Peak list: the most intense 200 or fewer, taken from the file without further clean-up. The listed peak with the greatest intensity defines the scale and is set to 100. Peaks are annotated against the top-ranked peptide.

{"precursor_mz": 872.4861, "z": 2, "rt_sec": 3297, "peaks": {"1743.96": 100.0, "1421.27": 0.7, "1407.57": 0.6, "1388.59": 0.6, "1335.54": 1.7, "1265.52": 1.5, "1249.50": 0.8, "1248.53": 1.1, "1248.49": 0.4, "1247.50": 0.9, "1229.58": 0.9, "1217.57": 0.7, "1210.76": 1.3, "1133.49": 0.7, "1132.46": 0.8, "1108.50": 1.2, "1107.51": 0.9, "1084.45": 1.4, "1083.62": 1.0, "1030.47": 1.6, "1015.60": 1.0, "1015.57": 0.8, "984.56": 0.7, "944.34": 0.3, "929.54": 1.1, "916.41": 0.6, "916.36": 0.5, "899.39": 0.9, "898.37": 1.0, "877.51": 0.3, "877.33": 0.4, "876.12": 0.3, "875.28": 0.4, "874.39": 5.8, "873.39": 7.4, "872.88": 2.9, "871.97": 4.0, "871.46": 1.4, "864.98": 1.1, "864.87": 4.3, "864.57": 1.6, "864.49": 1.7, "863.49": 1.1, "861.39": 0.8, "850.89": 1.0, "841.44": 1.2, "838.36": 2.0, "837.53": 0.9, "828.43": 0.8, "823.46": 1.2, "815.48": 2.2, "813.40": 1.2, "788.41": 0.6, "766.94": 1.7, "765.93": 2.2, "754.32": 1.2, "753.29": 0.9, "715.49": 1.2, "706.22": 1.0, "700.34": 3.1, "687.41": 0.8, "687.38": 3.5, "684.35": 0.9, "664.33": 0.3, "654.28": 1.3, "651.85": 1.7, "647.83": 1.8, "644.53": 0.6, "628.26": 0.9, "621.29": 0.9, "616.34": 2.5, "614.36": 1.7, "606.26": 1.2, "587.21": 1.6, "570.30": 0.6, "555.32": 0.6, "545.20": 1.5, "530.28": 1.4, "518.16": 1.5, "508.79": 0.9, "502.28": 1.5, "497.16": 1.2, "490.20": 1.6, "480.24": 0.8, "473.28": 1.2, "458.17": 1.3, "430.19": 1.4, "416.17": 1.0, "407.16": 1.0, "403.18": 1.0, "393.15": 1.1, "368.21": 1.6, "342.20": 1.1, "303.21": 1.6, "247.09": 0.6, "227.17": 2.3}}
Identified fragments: 303.21 -> y2 +KR, 616.34 -> y5 +PTD, 687.38 -> y6 +A, 815.48 -> y7 +K, 765.93 -> y14++, 863.49 -> p-H2O++, 1743.96 -> p
Rank 1: VNLDSLSSLKAPTDKR
Confidence: good, 90%
Molecular formula: C74H130N22O26
Calculated mass: 1742.9527 Da
Precursor error: +2.9 ppm
Matched intensity: 50%
Backbone bonds with an ion: 5 of 15
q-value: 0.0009
From protein: Lipoprotein (SAMN05444388_101765, A0A1M5H9Y4)
Position in protein: 80-95
Protein's organism: Flavobacterium johnsoniae
Neutral mass: 1742.958 Da
Order not shown by the fragments: V1-N2, L3-L9, P12-D14, K15-R16

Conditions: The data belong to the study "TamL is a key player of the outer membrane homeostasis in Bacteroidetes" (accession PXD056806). The sample was obtained from Flavobacterium johnsoniae. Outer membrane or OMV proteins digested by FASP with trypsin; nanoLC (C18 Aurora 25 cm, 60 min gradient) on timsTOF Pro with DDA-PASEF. Cleaved with trypsin. Instrument for these spectra: timsTOF Pro.